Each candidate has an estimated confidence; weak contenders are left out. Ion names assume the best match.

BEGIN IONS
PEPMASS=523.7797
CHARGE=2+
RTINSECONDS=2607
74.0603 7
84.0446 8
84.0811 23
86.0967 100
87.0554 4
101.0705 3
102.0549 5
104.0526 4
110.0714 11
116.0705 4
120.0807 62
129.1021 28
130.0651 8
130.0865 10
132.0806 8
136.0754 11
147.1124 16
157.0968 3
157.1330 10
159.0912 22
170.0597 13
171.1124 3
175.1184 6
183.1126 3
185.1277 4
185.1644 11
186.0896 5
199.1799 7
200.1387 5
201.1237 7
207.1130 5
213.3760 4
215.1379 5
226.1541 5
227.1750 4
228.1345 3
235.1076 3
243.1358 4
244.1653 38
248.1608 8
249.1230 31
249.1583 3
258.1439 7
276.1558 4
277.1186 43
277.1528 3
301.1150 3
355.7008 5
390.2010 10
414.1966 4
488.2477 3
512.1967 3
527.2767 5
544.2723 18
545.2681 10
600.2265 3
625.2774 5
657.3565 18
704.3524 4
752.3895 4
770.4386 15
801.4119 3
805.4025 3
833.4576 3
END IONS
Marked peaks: y1 (147.11), y2 (244.17), y5 (544.27), y6 (657.36), y7 (770.44), b2 (277.12), b3 (390.20), y1-H2O (129.10), y1-NH3 (130.09), y2-H2O (226.15), a2 (249.12), internal IG (171.11), internal II-CO (199.18), internal EI-CO (215.14), internal II (227.18), internal EI (243.14), internal GQD (301.12), internal IGQD (414.20), imm. E-H2O (84.04), imm. K-NH3 (84.08), imm. L/I (86.10), imm. Q (101.07), imm. E (102.05), imm. F (120.08)
Putative peptide: FEIIGQDPK
Estimated confidence: firm, 99%
Modified residues: none
Calculated mass: 1045.5444 Da
Mass error: +0.4 ppm
Intensity explained: 66%
Backbone bonds with an ion: 5 of 8
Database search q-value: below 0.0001
Order taken from the database: F1-E2, G5-D7

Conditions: The sample under study is from Maribacter sp. MAR_2009_72. The sample: strain: MAR_2009_72 (DSM 29384); material: cells; medium: HaHa_100V with 0.3 g/L casamino acids; treatment: galactose; dose: 2 g/L; time: harvest at OD600 0.25. Digested with trypsin. The peptide ions were fragmented by HCD; the mass spectrometer was Q Exactive HF.